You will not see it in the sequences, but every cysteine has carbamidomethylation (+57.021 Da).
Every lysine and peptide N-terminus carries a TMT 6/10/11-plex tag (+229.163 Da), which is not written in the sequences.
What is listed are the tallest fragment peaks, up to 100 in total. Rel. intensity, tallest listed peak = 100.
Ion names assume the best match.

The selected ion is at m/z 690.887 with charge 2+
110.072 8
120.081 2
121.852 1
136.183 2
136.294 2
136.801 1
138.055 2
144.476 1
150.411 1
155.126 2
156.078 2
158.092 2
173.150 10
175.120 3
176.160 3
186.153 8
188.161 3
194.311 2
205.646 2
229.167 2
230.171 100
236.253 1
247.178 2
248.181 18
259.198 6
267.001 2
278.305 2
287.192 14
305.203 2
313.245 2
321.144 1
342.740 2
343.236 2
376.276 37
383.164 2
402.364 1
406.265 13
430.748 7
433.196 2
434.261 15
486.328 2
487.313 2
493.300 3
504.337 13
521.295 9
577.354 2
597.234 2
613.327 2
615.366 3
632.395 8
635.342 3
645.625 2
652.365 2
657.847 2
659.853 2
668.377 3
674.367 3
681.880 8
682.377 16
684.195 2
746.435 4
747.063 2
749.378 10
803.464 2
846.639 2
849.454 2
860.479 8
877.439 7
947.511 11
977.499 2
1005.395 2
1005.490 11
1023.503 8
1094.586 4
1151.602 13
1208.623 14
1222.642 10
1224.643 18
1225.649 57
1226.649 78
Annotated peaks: {"y1": 376.276, "y2": 504.337, "y3": 632.395, "y4": 746.435, "y5": 803.464, "y6": 860.479, "y6(2+)": 430.748, "y7": 947.511, "y8": 1094.586, "b1": 287.192, "b2": 434.261, "b3": 521.295, "b5": 635.342, "b6": 749.378, "b7": 877.439, "b8": 1005.490, "y2-H2O": 486.328, "y2-NH3": 487.313, "y3-NH3": 615.366, "a1": 259.198, "a2": 406.265, "a3": 493.300, "a8": 977.499, "precursor-H2O(2+)": 681.880, "precursor-NH3(2+)": 682.377, "imm. F": 120.081, "tag ion": 230.171}
Assignment: GFSGGNQQK (very strong)
PTMs: only the fixed ones; Monoisotopic mass: 1379.7563 Da; Explained intensity: 50%; Bonds covered: 8 of 8; Measured neutral mass: 1379.759 Da; Order not shown by the fragments: none

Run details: Proteins were digested with trypsin. MS/MS on Q Exactive, fragmentation by HCD.